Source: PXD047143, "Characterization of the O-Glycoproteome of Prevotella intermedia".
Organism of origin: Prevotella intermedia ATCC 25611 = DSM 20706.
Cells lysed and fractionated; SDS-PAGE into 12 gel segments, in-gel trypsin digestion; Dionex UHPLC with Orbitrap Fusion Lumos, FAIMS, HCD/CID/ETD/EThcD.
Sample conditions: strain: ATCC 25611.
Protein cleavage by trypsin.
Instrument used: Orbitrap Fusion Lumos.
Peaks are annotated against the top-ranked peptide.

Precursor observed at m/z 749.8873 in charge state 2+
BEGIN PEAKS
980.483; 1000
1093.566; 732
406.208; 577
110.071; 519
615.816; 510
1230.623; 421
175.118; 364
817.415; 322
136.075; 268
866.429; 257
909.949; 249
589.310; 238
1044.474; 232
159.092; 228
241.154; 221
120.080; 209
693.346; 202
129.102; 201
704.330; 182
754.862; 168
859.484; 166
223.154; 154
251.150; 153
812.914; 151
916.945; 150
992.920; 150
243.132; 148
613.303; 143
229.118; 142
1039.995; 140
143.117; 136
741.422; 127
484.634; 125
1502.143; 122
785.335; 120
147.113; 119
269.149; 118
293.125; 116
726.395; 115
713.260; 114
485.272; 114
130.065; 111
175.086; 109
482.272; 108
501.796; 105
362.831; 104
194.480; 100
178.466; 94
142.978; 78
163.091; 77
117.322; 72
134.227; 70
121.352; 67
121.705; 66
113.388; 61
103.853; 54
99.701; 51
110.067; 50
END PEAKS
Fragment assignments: 175.118 is y_1 +R; 589.310 is y_4 +EWV; 704.330 is y_5 +D; 817.415 is y_6 +L; 980.483 is y_7 +Y; 1093.566 is y_8 +L; 1230.623 is y_9 +H; 615.816 is y_9++; 269.149 is b_2 +[Delta:H(2)C(2)]-IE; 406.208 is b_3 +H; 613.303 is b_9++; 241.154 is a_2; 223.154 is internal HL-CO; 229.118 is internal LD; 251.150 is internal HL; 110.071 is immonium H; 136.075 is immonium Y; 159.092 is immonium W
Leading candidate: [Delta:H(2)C(2)]-IEHLYLDEWVR, probability 70%
Precursor neutral mass: 1497.760 Da